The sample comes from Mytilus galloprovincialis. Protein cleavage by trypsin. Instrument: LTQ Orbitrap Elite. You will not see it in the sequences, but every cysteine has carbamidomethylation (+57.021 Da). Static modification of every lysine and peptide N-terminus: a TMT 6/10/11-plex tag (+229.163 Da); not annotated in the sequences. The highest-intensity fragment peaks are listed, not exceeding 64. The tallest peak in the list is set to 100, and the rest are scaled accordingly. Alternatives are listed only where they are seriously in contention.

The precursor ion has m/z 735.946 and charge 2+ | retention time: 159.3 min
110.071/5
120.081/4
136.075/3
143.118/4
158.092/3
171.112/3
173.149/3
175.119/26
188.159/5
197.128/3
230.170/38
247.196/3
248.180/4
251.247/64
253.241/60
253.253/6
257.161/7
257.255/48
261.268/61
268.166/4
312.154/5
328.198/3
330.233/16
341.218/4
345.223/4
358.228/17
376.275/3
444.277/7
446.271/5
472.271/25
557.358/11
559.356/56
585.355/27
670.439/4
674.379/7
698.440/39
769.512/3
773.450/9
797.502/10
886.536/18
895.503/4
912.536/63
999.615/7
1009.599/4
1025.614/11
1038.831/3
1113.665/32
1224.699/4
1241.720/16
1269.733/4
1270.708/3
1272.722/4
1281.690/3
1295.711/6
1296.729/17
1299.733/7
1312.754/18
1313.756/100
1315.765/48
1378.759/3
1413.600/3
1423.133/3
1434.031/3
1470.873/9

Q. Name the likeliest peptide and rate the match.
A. QNLLVDLTAVR
Match probability: 99%

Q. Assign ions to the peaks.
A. {"y1": 175.119, "y3": 345.223, "y4": 446.271, "y5": 559.356, "y6": 674.379, "y7": 773.450, "y8": 886.536, "y9": 999.615, "y10": 1113.665, "b1": 358.228, "b2": 472.271, "b3": 585.355, "b4": 698.440, "b5": 797.502, "b6": 912.536, "b7": 1025.614, "y1-NH3": 158.092, "y2-NH3": 257.161, "y3-NH3": 328.198, "b6-NH3": 895.503, "a1": 330.233, "a2": 444.277, "a3": 557.358, "a4": 670.439, "a5": 769.512, "parent": 1470.873, "internal AV-CO": 143.118, "internal AV": 171.112, "internal NLL": 341.218, "whole tag": 230.170}